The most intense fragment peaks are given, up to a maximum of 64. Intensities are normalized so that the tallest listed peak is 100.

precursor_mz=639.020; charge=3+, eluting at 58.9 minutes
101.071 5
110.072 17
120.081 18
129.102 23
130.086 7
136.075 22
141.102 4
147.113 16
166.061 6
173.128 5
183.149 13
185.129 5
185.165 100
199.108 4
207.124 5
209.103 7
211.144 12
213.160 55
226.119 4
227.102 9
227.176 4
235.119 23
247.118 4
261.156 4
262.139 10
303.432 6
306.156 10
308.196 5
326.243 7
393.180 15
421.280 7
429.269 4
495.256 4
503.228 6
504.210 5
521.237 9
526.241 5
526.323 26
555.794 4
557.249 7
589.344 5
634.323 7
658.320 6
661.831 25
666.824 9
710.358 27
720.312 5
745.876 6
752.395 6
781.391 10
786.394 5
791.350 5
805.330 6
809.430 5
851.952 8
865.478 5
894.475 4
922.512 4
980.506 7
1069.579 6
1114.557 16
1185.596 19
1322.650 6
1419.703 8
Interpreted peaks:
| m/z | ion |
|---|---|
| 147.113 | y1 |
| 262.139 | y2 |
| 393.180 | y3 |
| 521.237 | y4 |
| 634.323 | y5 |
| 781.391 | y6 |
| 894.475 | y7 |
| 1114.557 | y9 |
| 1185.596 | y10 |
| 1322.650 | y11 |
| 661.831 | y11^2 |
| 1419.703 | y12 |
| 710.358 | y12^2 |
| 745.876 | y13^2 |
| 851.952 | y15^2 |
| 213.160 | b2 |
| 326.243 | b3 |
| 129.102 | y1-H2O |
| 130.086 | y1-NH3 |
| 503.228 | y4-H2O |
| 504.210 | y4-NH3 |
| 185.165 | a2 |
| 207.124 | int(PH-CO) |
| 209.103 | int(HA) |
| 235.119 | int(PH) |
| 306.156 | int(APH) |
| 526.241 | int(PHAGY) |
| 101.071 | Imm-Q |
| 110.072 | Imm-H |
| 120.081 | Imm-F |
| 136.075 | Imm-Y |
Ranking:
1) LVLVAPHAGYIFIQMDK	very high, 99%
Modified residues: none
Molecular formula: C91H143N21O22S
Theoretical neutral mass: 1914.0437 Da
Bond coverage: 14 of 16
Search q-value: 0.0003
Order not fixed by the main ion series: L1-V2, G9-Y10

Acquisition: For digestion, trypsin was used. Recorded on Q Exactive HF-X.